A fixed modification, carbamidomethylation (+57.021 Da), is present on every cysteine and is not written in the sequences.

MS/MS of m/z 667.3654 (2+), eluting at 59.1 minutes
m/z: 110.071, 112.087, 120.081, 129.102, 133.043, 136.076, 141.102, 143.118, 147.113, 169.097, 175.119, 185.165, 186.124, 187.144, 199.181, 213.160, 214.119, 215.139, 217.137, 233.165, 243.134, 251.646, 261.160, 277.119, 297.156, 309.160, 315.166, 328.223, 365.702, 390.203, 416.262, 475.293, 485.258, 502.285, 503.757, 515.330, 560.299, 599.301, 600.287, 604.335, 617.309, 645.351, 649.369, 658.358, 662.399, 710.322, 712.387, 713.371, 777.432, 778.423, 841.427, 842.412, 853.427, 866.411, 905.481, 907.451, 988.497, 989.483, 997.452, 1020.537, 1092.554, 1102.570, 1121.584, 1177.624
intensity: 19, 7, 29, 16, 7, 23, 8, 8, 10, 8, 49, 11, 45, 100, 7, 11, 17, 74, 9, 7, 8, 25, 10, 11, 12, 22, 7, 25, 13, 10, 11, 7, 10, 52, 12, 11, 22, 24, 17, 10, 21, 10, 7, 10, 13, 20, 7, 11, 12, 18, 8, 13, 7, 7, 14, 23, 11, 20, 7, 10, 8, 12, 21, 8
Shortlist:
- TLLFEIN[+0.9840]GNRR (confidence 0.99)
PTMs: deamidation on N7; Calculated mass: 1332.7150 Da; Mass error: +0.9 ppm; Bond coverage: 7 of 10; Protein's organism: Dehalobacter restrictus; Neutral mass: 1332.716 Da; Residues whose order the peaks leave open: T1-L2, G8-R10
Peak annotations: 187.144 -> a2+ | 215.139 -> b2+ | 502.285 -> y4+ | 175.119 -> y1+ | 120.081 -> imm. F | 328.223 -> b3+ | 560.299 -> y9++ | 309.160 -> y5++ | 617.309 -> y5+ | 989.483 -> y8-NH3+ | 600.287 -> y5-NH3+ | 365.702 -> y6++ | 842.412 -> y7-NH3+ | 1102.570 -> y9-NH3+ | 503.757 -> y8++ | 713.371 -> y6-NH3+ | 277.119 -> FE internal | 988.497 -> y8-H2O+ | 485.258 -> y4-NH3+ | 658.358 -> precursor-H2O++ | 604.335 -> b5+ | 261.160 -> LF internal | 390.203 -> LFE internal | 243.134 -> EI internal | 841.427 -> y7-H2O+ | 112.087 -> imm. R-NH3 | 233.165 -> LF-CO internal | 475.293 -> b4+

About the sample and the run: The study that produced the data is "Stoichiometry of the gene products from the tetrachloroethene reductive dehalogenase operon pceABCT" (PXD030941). Organism(s): Dehalobacter restrictus. Cleavage enzyme: trypsin. Recorded with HCD fragmentation (instrument: Orbitrap Exploris 480).